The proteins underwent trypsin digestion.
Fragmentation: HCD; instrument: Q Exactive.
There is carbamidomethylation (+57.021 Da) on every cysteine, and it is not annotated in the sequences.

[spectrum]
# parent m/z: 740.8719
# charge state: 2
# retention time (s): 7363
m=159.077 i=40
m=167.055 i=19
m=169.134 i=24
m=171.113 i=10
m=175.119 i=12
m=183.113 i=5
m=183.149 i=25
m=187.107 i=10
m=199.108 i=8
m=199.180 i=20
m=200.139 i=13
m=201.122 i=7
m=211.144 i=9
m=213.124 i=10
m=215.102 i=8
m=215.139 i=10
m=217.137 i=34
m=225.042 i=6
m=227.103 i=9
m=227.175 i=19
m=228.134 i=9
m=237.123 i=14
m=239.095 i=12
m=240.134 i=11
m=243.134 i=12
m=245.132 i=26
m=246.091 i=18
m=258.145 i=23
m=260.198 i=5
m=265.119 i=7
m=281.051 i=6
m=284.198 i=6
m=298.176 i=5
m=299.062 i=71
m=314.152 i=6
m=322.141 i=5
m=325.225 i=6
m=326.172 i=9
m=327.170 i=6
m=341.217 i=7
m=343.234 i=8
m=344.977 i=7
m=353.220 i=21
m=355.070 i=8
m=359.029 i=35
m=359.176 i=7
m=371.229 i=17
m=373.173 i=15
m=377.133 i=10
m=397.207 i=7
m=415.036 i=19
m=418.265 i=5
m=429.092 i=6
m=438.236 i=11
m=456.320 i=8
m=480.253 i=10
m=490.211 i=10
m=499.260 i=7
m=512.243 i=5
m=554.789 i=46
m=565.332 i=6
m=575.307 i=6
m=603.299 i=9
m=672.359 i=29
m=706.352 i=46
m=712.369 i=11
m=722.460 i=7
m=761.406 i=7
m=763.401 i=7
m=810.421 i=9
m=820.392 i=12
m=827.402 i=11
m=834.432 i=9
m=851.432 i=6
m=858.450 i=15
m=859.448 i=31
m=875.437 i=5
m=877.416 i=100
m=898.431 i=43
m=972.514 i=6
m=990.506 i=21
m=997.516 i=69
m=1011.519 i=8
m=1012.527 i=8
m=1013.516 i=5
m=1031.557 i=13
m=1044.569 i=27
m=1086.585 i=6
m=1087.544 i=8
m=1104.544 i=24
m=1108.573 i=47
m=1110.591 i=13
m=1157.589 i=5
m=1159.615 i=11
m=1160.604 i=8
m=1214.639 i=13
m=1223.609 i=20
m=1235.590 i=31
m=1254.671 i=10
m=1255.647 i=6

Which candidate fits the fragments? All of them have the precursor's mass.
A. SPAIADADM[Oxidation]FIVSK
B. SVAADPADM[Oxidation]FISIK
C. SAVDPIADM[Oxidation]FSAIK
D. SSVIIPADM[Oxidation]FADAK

SAVDPIADM[Oxidation]FSAIK, choice C. The matched b and y ions number 0 for A, 4 for B, 13 for C and 0 for D.

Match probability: 99%
Annotated peaks: 159.08 [b_2], 240.13 [b_3-H2O], 258.15 [b_3], 260.20 [y_2], 373.17 [b_4], 418.27 [y_4], 554.79 [y_10++], 565.33 [y_5], 603.30 [y_11-H2O++], 712.37 [y_6], 763.40 [y_7-CH4SO], 827.40 [y_7], 834.43 [y_8-CH4SO], 898.43 [y_8], 1011.52 [y_9], 1012.53 [y_9 13C], 1044.57 [y_10-CH4SO], 1108.57 [y_10], 1223.61 [y_11]
Further peaks fit a co-eluting peptide: IMMNIGNPESAFR (2+), giving 175.12 [y_1], 245.13 [b_2], 480.25 [y_4], 706.35 [y_6], 820.39 [y_7], 877.42 [y_8], 990.51 [y_9], 1104.54 [y_10], 1235.59 [y_11]